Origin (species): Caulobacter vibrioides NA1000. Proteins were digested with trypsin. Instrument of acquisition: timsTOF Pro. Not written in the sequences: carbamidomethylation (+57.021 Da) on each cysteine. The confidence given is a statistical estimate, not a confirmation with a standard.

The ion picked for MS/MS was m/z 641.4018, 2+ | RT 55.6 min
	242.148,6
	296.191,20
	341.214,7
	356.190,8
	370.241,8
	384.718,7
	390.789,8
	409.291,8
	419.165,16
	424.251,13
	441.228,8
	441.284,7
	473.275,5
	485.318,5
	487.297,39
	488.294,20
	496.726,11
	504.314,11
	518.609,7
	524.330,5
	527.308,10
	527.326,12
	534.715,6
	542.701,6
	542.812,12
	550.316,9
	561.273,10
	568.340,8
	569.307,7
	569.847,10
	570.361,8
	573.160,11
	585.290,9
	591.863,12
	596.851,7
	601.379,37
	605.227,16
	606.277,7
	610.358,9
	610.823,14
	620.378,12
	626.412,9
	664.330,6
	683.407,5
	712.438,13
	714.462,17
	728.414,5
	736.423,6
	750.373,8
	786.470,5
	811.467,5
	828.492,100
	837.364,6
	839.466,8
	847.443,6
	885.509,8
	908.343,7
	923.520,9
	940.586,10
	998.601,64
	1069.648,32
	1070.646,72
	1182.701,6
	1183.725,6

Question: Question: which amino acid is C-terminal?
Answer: K = lysine.

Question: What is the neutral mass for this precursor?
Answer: A neutral mass of 1280.789 Da follows from (m/z − 1.00728) × 2.

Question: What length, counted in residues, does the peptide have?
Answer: Residue count: 12.

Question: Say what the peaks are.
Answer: {"internal IAG": 242.148, "b4": 341.214, "internal AGLN": 356.190, "y4-NH3": 487.297, "y4": 504.314, "b6": 568.340, "y11²⁺": 591.863, "y5": 601.379, "y6": 714.462, "y7-NH3": 811.467, "y7": 828.492, "y9": 998.601, "y10": 1069.648, "y11": 1182.701}

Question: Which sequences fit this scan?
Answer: VIAGLNLPMLIK
Probability: 99%

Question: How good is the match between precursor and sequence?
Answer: Calculated m/z: 641.4018; error: 0.0 ppm.

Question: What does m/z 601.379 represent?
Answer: Peak at m/z 601.379, assigned y5: the last 5 residues (PMLIK), charge 1+.

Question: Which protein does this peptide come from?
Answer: PTS system, IIA component (CCNA_00240, A0A0H3C6B5), residues 88 to 99.